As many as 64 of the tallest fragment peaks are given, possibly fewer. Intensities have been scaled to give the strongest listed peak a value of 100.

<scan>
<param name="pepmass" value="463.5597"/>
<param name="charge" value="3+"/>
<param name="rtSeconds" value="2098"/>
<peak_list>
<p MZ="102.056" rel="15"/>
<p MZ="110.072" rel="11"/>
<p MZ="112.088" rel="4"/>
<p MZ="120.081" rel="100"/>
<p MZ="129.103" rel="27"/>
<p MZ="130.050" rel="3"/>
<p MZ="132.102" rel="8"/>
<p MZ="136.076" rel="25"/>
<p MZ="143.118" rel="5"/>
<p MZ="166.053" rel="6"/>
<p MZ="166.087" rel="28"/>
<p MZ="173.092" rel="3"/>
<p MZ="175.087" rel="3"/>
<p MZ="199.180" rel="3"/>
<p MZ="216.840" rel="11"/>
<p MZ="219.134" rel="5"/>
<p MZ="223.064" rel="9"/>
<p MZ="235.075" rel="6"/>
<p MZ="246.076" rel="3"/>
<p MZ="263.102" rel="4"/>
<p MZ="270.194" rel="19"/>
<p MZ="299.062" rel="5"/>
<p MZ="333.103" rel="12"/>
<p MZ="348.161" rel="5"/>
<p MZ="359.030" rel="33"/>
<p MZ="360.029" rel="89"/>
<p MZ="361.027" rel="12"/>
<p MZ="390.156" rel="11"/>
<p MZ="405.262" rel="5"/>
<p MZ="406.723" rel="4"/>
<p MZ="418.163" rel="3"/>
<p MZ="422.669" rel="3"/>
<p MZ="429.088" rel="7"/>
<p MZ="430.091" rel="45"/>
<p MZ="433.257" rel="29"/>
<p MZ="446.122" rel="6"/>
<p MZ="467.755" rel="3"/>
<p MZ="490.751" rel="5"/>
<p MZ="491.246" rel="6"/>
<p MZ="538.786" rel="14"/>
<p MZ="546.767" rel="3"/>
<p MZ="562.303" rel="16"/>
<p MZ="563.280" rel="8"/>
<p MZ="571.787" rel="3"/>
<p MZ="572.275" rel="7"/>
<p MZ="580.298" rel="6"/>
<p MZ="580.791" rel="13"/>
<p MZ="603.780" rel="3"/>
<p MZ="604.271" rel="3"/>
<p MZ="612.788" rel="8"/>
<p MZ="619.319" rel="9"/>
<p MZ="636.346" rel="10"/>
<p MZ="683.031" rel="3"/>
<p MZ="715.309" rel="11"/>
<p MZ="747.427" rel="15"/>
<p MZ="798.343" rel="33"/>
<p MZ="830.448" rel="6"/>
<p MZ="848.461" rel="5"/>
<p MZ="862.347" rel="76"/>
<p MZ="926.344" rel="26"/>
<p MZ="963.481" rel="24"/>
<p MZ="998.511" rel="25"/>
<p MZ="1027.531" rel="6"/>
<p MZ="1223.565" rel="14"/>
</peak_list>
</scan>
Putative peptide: RLYEGKM(ox)SQNF
Assignment confidence: high
Mods: oxidation on M7
Elemental formula: C60H93N17O19S
Monoisotopic mass: 1387.6554 Da
Explained intensity: 34%
Bond coverage: 7 of 10
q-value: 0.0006
Protein's organism: Homo sapiens
Measured neutral mass: 1387.657 Da
Matched peaks: 120.081 imm(F); 433.257 b3; 166.087 y1; 136.076 imm(Y); 963.481 b8-H2O; 270.194 b2; 562.303 b4; 102.056 imm(E); 747.427 b6; 619.319 b5; 491.246 b8++; 830.448 b7-CH4SO; 405.262 a3; 112.088 imm(R-NH3); 263.102 y2-NH3; 546.767 b9-NH3++; 603.780 b10-NH3++

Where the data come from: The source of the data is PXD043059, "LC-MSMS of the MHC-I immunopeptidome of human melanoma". Biological source: Homo sapiens. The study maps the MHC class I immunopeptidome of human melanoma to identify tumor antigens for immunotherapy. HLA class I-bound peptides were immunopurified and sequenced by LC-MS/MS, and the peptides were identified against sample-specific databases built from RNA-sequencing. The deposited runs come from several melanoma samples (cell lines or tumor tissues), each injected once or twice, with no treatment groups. The sample: extract: MHC class I immunoprecipitated peptides. No protease digestion was performed before the peptides were measured. The data come from orbitrap.